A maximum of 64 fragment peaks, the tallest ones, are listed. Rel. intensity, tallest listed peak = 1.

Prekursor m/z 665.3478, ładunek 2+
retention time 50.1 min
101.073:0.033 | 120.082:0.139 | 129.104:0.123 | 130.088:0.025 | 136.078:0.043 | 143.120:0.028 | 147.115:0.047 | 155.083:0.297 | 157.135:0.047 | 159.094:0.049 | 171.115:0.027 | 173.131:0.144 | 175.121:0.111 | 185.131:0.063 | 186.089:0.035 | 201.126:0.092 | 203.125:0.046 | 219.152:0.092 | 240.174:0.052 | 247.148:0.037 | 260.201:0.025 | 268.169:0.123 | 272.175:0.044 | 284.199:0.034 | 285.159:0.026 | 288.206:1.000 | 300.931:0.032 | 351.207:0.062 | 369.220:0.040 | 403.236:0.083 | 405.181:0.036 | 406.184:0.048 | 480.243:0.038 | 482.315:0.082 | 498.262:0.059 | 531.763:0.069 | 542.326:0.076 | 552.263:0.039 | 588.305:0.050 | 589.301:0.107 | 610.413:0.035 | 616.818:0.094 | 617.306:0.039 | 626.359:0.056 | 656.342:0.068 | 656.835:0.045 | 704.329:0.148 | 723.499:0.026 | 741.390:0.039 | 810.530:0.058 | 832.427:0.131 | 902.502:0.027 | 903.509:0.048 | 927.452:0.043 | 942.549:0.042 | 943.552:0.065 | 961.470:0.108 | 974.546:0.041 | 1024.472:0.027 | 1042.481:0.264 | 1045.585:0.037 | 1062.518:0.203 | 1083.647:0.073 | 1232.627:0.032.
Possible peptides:
#1 PGITEKDADDIR (almost certain, 99%)
Molecular formula: C55H92N16O22; Monoisotopic mass: 1328.6572 Da; Error: +17.9 ppm; Share of listed intensity explained: 63%; Cleavages seen: 10 of 11; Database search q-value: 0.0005; Species: Leuconostoc gelidum; Precursor neutral mass: 1328.681 Da
Assignments: y1 175.121, y2 288.206, y3 403.236, y5 589.301, y6 704.329, y7 832.427, y8 961.470, y9 1062.518, y9 2+ 531.763, y10 2+ 588.305, y11 1232.627, y11 2+ 616.818, b2 155.083, b3 268.169, b4 369.220, b5 498.262, b6 626.359, b7 741.390, b9 927.452, b10 1042.481, b4-H2O 351.207, b10-H2O 1024.472, a3 240.174, parent-H2O 2+ 656.342, parent-NH3 2+ 656.835, internal-GI-CO 143.120, internal-GI 171.115

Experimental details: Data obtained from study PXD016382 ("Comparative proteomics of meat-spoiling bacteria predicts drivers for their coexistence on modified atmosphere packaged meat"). The sample: material: bacterial cells; medium: meat simulation medium; time: exponential growth phase. The peptides result from digestion with trypsin. MS/MS on Q Exactive HF-X, fragmentation by HCD.